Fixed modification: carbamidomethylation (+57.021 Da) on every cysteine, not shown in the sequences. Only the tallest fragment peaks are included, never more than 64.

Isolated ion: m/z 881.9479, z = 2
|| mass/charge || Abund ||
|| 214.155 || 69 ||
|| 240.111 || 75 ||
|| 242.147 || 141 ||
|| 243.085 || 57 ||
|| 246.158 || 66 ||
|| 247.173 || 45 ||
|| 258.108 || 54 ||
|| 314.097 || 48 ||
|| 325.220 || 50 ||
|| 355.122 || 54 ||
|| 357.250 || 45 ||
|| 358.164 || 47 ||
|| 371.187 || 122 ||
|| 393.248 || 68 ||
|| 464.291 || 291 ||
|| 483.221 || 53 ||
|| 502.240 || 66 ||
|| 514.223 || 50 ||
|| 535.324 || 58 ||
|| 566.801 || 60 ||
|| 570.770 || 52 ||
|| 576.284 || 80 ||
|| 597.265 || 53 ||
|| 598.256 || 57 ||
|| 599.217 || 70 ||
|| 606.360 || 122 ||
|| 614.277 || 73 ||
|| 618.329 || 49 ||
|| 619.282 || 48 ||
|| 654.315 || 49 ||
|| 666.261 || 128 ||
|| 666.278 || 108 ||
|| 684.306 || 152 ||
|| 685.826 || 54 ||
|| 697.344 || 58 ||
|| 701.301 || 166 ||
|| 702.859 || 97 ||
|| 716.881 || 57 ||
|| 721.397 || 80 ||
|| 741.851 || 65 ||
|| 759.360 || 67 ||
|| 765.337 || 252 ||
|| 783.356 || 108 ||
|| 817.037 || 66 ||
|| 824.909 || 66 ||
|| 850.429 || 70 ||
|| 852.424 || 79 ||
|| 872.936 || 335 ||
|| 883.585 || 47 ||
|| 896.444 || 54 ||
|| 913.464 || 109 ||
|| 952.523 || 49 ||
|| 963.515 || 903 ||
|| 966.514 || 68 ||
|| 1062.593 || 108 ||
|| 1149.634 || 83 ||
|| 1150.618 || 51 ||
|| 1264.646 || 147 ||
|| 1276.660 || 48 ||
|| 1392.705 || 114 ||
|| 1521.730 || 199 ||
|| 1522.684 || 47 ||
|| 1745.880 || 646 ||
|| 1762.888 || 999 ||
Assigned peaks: a2 = 214.155; b2 = 242.147; internal-EQ = 258.108; internal-LED = 358.164; b3 = 371.187; y3 = 393.248; y4 = 464.291; y5 = 535.324; y11-17^2 = 566.801; y6 = 606.360; b5 = 614.277; b6 = 701.301; y7 = 721.397; b7-17 = 783.356; y8 = 850.429; precursor-18^2 = 872.936; b8-17 = 896.444; b8 = 913.464; y9 = 963.515; y10 = 1062.593; y11 = 1149.634; y12 = 1264.646; y13 = 1392.705; y14 = 1521.730; precursor = 1762.888
Proposed sequence: QIEQDSVLEDAAAFVK - 99%
Mods: none
Calculated monoisotopic mass: 1761.8785 Da
Organism: Caulobacter vibrioides
Order taken from the database: Q1-I2, F14-K16

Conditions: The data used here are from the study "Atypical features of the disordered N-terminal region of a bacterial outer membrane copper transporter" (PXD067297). The sample comes from Caulobacter vibrioides NA1000. Sample details: strain: NA1000; medium: PYE. Digestion was done with trypsin. The spectra were recorded on timsTOF Pro.